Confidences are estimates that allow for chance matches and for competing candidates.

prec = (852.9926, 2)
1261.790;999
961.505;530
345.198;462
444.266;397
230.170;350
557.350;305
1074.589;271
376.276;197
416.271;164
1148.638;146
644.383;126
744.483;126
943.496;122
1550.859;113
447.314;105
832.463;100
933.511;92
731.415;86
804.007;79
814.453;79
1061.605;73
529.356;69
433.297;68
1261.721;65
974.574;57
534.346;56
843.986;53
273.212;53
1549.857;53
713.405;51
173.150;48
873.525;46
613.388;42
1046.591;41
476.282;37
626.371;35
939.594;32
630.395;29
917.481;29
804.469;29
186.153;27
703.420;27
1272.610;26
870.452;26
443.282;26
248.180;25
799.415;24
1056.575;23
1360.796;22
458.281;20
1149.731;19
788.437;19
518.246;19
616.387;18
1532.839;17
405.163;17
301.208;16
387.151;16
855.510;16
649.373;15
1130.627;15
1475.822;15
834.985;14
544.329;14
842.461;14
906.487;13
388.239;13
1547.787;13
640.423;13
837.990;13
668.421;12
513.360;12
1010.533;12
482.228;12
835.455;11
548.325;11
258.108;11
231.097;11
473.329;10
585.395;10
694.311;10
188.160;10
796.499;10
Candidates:
  [TMT6plex]-DVISSTEIPSAK[TMT6plex] (0.99)
Monoisotopic mass: 1703.9711 Da; Mass error: -0.3 ppm; Matched intensity: 68%; Cleavages seen: 11 of 11; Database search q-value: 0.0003; Neutral mass: 1703.971 Da; Order not shown by the fragments: none
Interpreted peaks: 230.17 [whole tag], 231.10 [internal-TE], 345.20 [b1], 376.28 [y1], 405.16 [internal-SSTE], 416.27 [a2], 444.27 [b2], 447.31 [y2], 529.36 [a3], 534.35 [y3], 557.35 [b3], 613.39 [y4-H2O], 616.39 [a4], 626.37 [b4-H2O], 644.38 [b4], 703.42 [a5], 713.41 [b5-H2O], 731.42 [b5], 744.48 [y5], 804.47 [a6], 814.45 [b6-H2O], 832.46 [b6], 843.99 [precursor-H2O²⁺], 855.51 [y6-H2O], 873.53 [y6], 933.51 [a7], 943.50 [b7-H2O], 961.51 [b7], 974.57 [y7], 1046.59 [a8], 1056.58 [b8-H2O], 1061.61 [y8], 1074.59 [b8], 1130.63 [y9-H2O], 1148.64 [y9], 1261.72 [y10], 1360.80 [y11]

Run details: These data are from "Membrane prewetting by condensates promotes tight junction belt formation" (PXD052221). The sample derives from Canis lupus familiaris. Recorded for this sample: strain: MDCK-II. Protease: trypsin. Analysis was carried out on Orbitrap Fusion Lumos.